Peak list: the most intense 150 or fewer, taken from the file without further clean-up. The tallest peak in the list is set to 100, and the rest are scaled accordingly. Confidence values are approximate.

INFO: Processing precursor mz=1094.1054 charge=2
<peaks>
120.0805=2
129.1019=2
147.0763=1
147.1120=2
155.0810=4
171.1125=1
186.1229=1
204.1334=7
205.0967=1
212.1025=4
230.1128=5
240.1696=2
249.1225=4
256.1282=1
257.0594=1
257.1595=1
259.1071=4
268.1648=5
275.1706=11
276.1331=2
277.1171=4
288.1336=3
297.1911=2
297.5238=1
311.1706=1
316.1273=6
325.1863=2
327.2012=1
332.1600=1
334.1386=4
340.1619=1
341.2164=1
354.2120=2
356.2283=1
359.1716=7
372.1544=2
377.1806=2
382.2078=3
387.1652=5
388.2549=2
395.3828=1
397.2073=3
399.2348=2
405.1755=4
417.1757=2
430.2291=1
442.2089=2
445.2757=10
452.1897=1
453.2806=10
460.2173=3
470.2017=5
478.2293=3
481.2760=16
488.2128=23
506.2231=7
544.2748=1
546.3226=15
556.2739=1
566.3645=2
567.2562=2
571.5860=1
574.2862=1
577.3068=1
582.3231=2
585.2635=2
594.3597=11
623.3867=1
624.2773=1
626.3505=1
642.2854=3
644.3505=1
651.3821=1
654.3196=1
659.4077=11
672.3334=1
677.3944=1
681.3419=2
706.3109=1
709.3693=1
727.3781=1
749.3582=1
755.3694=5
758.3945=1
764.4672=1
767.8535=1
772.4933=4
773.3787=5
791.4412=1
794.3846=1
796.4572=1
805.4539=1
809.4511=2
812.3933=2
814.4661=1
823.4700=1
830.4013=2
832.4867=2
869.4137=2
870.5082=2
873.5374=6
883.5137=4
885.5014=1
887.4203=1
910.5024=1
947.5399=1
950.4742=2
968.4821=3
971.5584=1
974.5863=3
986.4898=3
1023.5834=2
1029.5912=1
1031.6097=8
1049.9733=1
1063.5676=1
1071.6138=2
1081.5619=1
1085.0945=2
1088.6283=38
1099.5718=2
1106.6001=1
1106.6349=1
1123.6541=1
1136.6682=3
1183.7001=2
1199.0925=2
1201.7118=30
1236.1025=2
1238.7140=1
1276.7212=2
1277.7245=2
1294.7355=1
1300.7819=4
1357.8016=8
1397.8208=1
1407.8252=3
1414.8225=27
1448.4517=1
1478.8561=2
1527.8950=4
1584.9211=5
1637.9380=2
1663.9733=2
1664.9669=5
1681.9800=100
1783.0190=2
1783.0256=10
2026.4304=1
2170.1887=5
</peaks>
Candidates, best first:
* EFGATPGLGGVIGGTTLLTGIAGK, 0.99
Mods: none
Intensity explained: 74%
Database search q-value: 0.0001
Species: Staphylococcus aureus
Stretches of unproven order: E1-F2
Fragment annotation: Imm-F (120.0805); y1-H2O (129.1019); y1 (147.1120); int. PG (155.0810); int. GL (171.1125); y2-H2O (186.1229); y2 (204.1334); int. FG (205.0967); int. GAT-H2O (212.1025); int. GAT (230.1128); a2 (249.1225); int. TPG (256.1282); y3-H2O (257.1595); b2-H2O (259.1071); int. PGL (268.1648); y3 (275.1706); int. FGA (276.1331); b2 (277.1171); b3-H2O (316.1273); int. PGLG (325.1863); int. LGGV (327.2012); b3 (334.1386); a4 (377.1806); int. PGLGG (382.2078); b4-H2O (387.1652); y4 (388.2549); b4 (405.1755); y5 (445.2757); a5 (478.2293); int. PGLGGV (481.2760); b5-H2O (488.2128); b5 (506.2231); y6 (546.3226); b6-H2O (585.2635); b7-H2O (642.2854); y7 (659.4077); b8-H2O (755.3694); y8 (772.4933); b8 (773.3787); b9-H2O (812.3933); b9 (830.4013); y19-H2O(2+) (832.4867); b10-H2O (869.4137); y9 (873.5374); b10 (887.4203); y22-NH3(2+) (947.5399); b11-H2O (968.4821); y10 (974.5863); b11 (986.4898); y11 (1031.6097); b12-H2O (1081.5619); prec-H2O(2+) (1085.0945); y12 (1088.6283); b12 (1099.5718); y13-H2O (1183.7001); y13 (1201.7118); y14 (1300.7819); y15 (1357.8016); y16 (1414.8225); y17 (1527.8950); y18 (1584.9211); y19-H2O (1663.9733); y19-NH3 (1664.9669); y19 (1681.9800); y20 (1783.0256)

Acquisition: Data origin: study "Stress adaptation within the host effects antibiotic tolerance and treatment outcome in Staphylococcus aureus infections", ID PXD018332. This one is from Staphylococcus aureus. Recorded for this sample: extract: insoluble protein fraction, trypsin digest. Proteolytic enzyme: trypsin. Instrument of acquisition: Q Exactive.